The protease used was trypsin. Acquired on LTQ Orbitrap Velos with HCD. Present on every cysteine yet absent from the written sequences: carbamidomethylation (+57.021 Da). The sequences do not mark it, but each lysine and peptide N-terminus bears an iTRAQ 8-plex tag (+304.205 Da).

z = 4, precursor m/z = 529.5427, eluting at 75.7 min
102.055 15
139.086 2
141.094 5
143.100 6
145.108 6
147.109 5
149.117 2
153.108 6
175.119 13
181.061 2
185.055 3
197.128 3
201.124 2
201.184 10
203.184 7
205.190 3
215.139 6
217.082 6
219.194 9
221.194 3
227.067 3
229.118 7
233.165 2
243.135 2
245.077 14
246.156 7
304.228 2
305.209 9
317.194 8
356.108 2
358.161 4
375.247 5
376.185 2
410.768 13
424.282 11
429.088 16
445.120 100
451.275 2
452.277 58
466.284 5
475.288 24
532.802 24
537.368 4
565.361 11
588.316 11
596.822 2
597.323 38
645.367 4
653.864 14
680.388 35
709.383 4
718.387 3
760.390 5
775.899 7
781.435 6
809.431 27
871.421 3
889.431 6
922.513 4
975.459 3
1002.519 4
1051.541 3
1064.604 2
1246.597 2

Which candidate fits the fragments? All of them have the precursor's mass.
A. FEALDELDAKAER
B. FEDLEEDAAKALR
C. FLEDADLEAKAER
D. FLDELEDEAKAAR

D, sequence FLDELEDEAKAAR. Tally of matched b and y ions: 2 for A, 4 for B, 6 for C and 18 for D.

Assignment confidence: 0.99
Interpreted peaks:
102.055: imm. E
175.119: y1
201.124: int LD-28
215.139: int EL-28
217.082: int DE-28
227.067: int DE-18
229.118: int LD
243.135: int EL
245.077: int DE
246.156: y2
305.209: whole tag
317.194: y3
358.161: int LDE
375.247: y4(2+)
410.768: y5(2+)
424.282: a1
452.277: b1
466.284: y6-18(2+)
475.288: y6(2+)
532.802: y7(2+)
537.368: a2
565.361: b2
588.316: y8-18(2+)
597.323: y8(2+)
653.864: y9(2+)
680.388: b3
709.383: y10-18(2+)
718.387: y10(2+)
775.899: y11(2+)
781.435: a4
809.431: b4
922.513: b5
1051.541: b6
1064.604: y7